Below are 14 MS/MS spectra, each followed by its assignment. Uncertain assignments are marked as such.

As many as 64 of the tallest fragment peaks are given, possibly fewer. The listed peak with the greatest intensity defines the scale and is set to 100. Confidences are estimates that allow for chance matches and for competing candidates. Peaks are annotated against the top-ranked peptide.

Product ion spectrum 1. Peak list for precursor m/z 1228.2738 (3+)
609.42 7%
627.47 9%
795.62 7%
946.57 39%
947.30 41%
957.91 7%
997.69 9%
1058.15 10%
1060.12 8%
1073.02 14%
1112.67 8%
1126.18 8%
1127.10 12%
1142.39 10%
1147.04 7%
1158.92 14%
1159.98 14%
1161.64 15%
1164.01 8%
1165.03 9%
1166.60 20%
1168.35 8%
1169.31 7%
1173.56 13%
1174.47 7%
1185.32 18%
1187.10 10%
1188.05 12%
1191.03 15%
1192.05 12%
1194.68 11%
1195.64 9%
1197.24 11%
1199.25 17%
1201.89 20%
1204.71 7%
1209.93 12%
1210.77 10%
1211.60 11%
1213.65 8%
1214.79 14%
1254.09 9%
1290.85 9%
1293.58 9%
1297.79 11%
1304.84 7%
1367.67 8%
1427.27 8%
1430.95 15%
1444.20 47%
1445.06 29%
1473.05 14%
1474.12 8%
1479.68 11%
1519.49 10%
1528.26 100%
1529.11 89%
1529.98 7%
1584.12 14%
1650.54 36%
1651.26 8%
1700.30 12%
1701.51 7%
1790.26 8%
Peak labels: none
Proposed sequence: unassigned

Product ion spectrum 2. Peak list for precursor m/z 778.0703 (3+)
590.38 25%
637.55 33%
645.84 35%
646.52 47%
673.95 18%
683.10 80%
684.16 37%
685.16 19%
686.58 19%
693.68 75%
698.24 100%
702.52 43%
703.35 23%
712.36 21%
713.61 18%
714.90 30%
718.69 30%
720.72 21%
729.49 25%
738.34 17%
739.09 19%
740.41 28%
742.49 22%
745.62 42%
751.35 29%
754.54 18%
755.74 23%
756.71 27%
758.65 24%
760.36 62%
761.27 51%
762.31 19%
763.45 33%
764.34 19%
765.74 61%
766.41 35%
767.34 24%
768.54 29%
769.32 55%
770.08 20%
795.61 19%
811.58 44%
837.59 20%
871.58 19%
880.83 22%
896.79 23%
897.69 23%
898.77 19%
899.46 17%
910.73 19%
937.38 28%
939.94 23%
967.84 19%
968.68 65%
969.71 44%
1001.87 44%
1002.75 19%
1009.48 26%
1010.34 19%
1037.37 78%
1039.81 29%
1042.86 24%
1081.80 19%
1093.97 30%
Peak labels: b5 (637.55); y12²⁺ (683.10); y13²⁺ (718.69); b15²⁺ (880.83); b7 (897.69); y8 (910.73); b16²⁺ (937.38); b8 (968.68); b8 M+1 (969.71); b17²⁺ (1001.87); b18²⁺ (1037.37); y9 (1039.81); b19²⁺ (1093.97)
Proposed sequence: RFGYLPYAPEVEEHAIEAIK
Probability correct: 95%
Competing matches: none close
Modifications: none
Cleavages seen: 10 of 19
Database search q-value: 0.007

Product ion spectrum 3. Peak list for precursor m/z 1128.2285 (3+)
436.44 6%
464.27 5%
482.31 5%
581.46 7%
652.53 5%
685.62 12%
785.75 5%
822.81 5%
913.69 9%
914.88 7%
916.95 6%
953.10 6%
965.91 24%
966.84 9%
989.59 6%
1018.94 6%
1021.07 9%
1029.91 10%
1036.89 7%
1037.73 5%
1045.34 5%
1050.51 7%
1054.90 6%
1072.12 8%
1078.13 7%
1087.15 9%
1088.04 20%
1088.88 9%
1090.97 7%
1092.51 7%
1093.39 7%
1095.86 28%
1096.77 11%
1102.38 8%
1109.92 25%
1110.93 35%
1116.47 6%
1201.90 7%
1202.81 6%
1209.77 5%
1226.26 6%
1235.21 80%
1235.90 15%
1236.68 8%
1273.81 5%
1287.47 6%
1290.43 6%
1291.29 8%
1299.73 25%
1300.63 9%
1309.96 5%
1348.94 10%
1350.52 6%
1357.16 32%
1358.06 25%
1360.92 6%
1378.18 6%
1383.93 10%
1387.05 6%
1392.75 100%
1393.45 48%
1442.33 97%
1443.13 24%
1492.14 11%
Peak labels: b6-H2O (581.46); b7-H2O (652.53); y6 (685.62); y8 (913.69); y8 M+1 (914.88); y18²⁺ (965.91); y10 (1109.92); b11 (1110.93); b12 (1209.77); y23²⁺ (1235.21); y24²⁺ (1299.73); y12 (1309.96); y25²⁺ (1357.16); y26-H2O²⁺ (1383.93); y26²⁺ (1392.75); y27²⁺ (1442.33); y28²⁺ (1492.14)
Proposed sequence: EPSSVVADEPVVDQ[Deamidated]PASHLDAEPVEVPEQLAK
Probability correct: 80%
Competing matches: EPSSVVADEPVVDQPASHLDAEPVEVPEQ[Deamidated]LAK - 5%

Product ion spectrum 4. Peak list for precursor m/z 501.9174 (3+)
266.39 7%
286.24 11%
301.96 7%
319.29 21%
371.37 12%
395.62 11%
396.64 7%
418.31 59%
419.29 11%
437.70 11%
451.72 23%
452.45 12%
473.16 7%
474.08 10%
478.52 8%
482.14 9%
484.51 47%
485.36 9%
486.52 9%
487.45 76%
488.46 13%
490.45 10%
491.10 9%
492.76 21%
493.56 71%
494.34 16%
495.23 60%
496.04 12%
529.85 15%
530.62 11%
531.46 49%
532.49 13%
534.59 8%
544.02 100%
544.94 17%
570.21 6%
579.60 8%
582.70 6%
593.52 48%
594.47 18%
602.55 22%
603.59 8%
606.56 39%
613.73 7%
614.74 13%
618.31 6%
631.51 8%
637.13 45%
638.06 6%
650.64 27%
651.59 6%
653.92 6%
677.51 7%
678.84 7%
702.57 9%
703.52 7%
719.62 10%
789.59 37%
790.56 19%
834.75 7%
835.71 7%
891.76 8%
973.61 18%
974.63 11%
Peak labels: none
Proposed sequence: no peptide assigned

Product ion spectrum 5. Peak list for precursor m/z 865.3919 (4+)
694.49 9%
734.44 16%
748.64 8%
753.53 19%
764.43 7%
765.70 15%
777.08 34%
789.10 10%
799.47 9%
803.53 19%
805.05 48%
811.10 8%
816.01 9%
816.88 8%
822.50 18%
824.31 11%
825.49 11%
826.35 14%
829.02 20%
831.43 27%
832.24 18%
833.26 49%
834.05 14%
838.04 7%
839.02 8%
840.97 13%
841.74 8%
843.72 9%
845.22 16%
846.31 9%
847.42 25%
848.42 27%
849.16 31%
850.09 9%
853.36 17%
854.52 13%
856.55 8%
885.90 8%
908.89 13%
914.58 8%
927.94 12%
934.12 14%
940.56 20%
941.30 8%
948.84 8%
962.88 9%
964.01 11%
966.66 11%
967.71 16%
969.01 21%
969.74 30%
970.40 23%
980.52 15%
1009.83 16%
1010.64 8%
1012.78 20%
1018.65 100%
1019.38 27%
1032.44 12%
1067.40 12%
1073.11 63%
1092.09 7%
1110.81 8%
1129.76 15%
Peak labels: b21³⁺ (777.08); y8 (803.53); y15²⁺ (829.02); y9 (966.66)
Proposed sequence: GALYFSGEHTHEHYNGYVHGAYYSGIDAANR at M+2
Probability correct: 30%
Competing matches: GALYFSGEHTHEHYN[Deamidated]GYVHGAYYSGIDAANR at M+1 - 10%

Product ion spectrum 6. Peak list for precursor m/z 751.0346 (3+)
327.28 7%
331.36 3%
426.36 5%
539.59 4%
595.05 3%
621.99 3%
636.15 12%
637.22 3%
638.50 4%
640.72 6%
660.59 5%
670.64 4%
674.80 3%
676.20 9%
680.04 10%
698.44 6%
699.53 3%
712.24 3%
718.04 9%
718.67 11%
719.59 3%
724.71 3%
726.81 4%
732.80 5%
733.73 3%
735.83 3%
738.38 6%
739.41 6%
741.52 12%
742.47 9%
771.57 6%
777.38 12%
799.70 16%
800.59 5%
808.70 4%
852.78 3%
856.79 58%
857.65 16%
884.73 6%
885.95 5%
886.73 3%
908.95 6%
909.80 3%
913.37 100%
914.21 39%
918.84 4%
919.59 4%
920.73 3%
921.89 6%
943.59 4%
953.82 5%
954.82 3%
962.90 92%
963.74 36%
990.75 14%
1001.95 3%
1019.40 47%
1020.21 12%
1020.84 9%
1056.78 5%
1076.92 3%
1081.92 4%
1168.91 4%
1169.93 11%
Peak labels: b3 (327.28); b4 (426.36); y12²⁺ (718.04); y13²⁺ (799.70); y14²⁺ (856.79); b16²⁺ or y15²⁺ (913.37); y16²⁺ (962.90); y17²⁺ (1019.40)
Proposed sequence: VNIVINYDMPESADTYLHR at M+1
Probability correct: 65%
Competing matches: VNIVIN[Deamidated]YDMPESADTYLHR - 35%

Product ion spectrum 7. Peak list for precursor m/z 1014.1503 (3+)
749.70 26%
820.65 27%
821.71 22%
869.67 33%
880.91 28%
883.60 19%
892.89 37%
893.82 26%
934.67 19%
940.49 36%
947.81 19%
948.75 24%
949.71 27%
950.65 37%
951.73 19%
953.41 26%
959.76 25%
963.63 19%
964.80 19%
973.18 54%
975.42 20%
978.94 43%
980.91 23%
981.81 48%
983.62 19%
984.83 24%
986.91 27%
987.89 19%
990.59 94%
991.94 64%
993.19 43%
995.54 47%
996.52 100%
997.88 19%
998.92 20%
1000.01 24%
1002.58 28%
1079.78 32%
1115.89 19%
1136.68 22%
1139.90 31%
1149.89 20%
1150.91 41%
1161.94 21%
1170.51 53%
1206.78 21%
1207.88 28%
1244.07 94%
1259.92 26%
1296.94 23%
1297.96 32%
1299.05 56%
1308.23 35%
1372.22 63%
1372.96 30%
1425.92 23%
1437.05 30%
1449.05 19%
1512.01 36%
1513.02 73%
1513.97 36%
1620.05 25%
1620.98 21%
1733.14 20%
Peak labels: y16²⁺ (948.75); y17²⁺ (991.94); y10 (1136.68); y20²⁺ (1170.51); y21²⁺ (1244.07)
Proposed sequence: APEGAQFQEVSQELFNKENGAEVFENK at M+1
Probability correct: 20%
Competing matches: APEGAQFQ[Deamidated]EVSQELFNKENGAEVFENK - 15%; APEGAQFQEVSQELFNKEN[Deamidated]GAEVFENK - 15%; APEGAQFQEVSQELFN[Deamidated]KENGAEVFENK - 5%

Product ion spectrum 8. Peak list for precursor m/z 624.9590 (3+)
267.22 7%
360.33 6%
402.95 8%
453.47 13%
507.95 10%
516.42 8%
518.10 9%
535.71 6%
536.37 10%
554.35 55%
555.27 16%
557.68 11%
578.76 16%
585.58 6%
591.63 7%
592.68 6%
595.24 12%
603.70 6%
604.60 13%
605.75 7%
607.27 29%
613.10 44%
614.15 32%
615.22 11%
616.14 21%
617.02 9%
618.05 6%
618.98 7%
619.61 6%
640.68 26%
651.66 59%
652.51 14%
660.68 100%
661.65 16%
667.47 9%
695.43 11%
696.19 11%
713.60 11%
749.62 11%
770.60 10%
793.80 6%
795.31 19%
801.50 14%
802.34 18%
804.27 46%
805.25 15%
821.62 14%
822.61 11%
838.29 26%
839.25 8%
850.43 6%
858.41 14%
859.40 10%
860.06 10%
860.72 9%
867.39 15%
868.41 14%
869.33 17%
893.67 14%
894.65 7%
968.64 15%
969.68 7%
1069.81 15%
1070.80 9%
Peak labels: b2 (267.22); y3 (360.33); b8²⁺ or b11³⁺ (453.47); y5 (516.42); b9-H2O²⁺ (518.10); y9²⁺ (535.71); b5-H2O or y14³⁺ (536.37); b5 (554.35); b5 M+1 (555.27); y11-H2O²⁺ (651.66); y11²⁺ (660.68); b6 (667.47); y14²⁺ (804.27); y7 (821.62); y8 (968.64); y8 M+1 (969.68); y9 (1069.81); y9 M+1 (1070.80)
Proposed sequence: HETADIHTFSW[Dioxidation]GVANR
Probability correct: 85%
Competing matches: none close
Modifications: dioxidation on W11
Cleavages seen: 8 of 15
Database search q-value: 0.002

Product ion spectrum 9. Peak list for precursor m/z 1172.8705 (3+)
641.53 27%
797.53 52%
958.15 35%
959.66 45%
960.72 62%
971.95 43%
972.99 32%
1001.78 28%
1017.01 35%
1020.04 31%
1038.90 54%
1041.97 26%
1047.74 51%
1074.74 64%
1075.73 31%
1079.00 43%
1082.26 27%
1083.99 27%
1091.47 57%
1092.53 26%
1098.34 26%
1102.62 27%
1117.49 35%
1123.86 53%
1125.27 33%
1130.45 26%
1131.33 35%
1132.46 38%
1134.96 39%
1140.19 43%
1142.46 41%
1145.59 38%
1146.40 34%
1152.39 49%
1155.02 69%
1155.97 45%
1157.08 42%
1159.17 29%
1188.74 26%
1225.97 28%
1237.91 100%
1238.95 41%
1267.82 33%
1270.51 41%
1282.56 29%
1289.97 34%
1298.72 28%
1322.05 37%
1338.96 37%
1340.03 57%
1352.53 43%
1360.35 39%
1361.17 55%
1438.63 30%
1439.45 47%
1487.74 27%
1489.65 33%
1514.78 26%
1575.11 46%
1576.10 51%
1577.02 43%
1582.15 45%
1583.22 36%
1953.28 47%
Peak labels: y5 (641.53); y7 (797.53); y8 (960.72); y9 (1074.74); y9 M+1 (1075.73); b20²⁺ (1140.19); y10 (1237.91); y10 M+1 (1238.95); y11 (1338.96); b23²⁺ (1360.35); b25²⁺ (1438.63)
Proposed sequence: YTLAMMGYAEEDKTTVMELTYNYGVTEYTK at M+1
Probability correct: 55%
Competing matches: none close

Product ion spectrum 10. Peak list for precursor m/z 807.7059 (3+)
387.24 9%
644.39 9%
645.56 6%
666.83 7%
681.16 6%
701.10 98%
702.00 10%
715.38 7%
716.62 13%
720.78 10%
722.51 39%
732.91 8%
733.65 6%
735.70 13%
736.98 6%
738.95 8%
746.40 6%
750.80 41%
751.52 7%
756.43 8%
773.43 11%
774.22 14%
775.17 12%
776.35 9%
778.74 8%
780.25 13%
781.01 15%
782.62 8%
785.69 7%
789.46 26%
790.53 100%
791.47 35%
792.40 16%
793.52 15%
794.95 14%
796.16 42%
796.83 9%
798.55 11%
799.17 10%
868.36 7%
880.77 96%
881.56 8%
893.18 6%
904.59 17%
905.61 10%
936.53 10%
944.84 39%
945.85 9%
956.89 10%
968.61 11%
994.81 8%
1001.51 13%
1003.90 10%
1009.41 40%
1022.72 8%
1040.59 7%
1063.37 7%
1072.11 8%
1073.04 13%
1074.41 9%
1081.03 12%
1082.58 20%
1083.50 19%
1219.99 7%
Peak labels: y13²⁺ (701.10); y14²⁺ (750.80); y16²⁺ (880.77); y17²⁺ (944.84); y9 (968.61); y18²⁺ (1009.41); y19²⁺ (1082.58)
Proposed sequence: EQM[Oxidation]EQFLVGFVEGYAGDKDSR
Probability correct: 90%
Competing matches: none close
Modifications: oxidation on M3
Cleavages seen: 7 of 20
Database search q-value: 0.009

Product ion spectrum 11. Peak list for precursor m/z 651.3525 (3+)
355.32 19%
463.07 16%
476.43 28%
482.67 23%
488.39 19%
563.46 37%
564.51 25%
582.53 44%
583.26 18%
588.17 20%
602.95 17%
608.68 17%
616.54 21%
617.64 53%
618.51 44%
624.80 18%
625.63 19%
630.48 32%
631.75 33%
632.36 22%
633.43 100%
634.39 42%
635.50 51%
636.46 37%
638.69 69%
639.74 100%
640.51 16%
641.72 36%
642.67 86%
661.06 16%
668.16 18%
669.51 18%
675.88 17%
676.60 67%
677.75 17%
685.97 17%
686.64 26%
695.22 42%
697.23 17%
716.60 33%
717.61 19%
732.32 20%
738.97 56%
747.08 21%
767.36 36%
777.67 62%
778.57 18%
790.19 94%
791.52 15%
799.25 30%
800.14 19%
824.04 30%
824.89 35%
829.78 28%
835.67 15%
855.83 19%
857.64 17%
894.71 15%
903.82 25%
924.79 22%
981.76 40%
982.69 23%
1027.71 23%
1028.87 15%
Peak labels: b4 (355.32); y8²⁺ (463.07); y4 (476.43); y5 (563.46); b12²⁺ (588.17); b13²⁺ (638.69); y12²⁺ (669.51); y6 (676.60); y6 M+1 (677.75); b14²⁺ (695.22); y7 (777.67); y7 M+1 (778.57); y15²⁺ (799.25); y16²⁺ (855.83); b9 (857.64); y8 (924.79); y9 (981.76); y9 M+1 (982.69); b11 (1027.71); b11 M+1 (1028.87)
Proposed sequence: AGLLSTAENLGFTLSSIEK at M+1
Probability correct: 98%
Competing matches: none close
Modifications: none
Cleavages seen: 10 of 18
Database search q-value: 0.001

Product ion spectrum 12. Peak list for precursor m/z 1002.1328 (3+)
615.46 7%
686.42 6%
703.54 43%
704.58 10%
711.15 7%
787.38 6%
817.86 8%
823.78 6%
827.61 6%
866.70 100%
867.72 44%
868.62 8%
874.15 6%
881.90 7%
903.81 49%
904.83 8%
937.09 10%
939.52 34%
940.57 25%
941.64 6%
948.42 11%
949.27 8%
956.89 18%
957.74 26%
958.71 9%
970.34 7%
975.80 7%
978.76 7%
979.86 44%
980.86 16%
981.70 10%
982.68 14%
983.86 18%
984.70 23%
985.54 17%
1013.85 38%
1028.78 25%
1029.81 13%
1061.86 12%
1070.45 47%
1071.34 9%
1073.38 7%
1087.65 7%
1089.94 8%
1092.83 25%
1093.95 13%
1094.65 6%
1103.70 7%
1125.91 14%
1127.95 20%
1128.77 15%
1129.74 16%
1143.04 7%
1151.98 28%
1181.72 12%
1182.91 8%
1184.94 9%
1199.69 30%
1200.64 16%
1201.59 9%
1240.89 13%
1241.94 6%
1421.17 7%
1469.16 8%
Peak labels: y6 (703.54); y6 M+1 (704.58); y7 (866.70); y7 M+1 (867.72); y16²⁺ (903.81); y8 (979.86); y8 M+1 (980.86); b9-H2O (982.68); b19²⁺ (1013.85); b20²⁺ (1070.45); y20-H2O²⁺ (1073.38); y9 (1092.83); y9 M+1 (1093.95); y21²⁺ (1125.91); b21²⁺ (1151.98); b11-H2O (1181.72); b11-H2O M+1 (1182.91); b11 (1199.69); b11 M+1 (1200.64)
Proposed sequence: W[Dioxidation]NYDGSSTGQAPGEDSEVILYPQAIFK
Probability correct: 35%
Competing matches: none close

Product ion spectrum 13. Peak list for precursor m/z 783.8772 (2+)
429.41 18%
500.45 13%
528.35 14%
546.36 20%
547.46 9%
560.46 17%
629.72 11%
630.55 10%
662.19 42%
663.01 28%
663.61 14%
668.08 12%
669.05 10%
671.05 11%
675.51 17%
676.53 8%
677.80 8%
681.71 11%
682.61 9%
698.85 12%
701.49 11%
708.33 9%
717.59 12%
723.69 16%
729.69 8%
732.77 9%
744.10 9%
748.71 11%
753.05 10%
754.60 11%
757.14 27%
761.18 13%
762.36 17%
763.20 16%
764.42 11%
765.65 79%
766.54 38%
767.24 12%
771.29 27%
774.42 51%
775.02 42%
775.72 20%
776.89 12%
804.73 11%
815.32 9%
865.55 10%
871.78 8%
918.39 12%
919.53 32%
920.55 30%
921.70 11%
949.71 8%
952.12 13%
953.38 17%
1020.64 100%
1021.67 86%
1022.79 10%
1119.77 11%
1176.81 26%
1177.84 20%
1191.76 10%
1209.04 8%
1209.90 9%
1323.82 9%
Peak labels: b4-H2O (429.41); b5-H2O (528.35); b5 (546.36); b5 M+1 (547.46); y5 (560.46); y12²⁺ (662.19); y6 (675.51); y6 M+1 (676.53); parent-H2O²⁺ (774.42); y8 (919.53); y9 (1020.64); y10 (1119.77); y11 (1176.81); y11 M+1 (1177.84); b11 (1191.76); y12 (1323.82)
Proposed sequence: ELFGVTDEDANSLR at M+1
Probability correct: 99%
Competing matches: none close
Modifications: none
Cleavages seen: 8 of 13
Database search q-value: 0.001

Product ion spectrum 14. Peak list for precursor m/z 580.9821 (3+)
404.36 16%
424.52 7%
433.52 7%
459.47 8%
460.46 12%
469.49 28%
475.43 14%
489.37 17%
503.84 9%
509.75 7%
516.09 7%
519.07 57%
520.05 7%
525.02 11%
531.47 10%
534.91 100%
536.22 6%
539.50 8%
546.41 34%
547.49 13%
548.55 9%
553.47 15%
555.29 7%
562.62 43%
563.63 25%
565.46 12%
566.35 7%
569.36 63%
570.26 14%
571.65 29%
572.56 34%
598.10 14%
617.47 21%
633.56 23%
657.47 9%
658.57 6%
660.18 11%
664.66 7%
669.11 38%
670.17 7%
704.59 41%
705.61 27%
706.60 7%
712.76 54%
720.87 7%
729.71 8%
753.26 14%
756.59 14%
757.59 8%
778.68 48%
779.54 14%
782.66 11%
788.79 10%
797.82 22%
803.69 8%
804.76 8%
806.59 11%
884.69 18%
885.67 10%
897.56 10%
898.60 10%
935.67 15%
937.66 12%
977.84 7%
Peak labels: y4 (404.36); b10²⁺ (469.49); y5 (475.43); b11²⁺ (519.07); y6 (546.41); y6 M+1 (547.49); b12²⁺ (562.62); b13²⁺ (598.10); y7 (617.47); b14²⁺ (633.56); b15²⁺ (669.11); y8 (704.59); b16²⁺ (712.76); y9 (803.69); b10 (937.66)
Proposed sequence: EGHLASSLAAVSAAASVAK at M+1
Probability correct: 99%
Competing matches: none close
Modifications: none
Cleavages seen: 7 of 18
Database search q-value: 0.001

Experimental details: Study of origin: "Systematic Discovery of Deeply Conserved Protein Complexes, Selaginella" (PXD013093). Sample origin: Selaginella moellendorffii. Digestion of the proteins employed trypsin. Acquired on Orbitrap Fusion Lumos. Fragment tolerance: 0.5 m/z.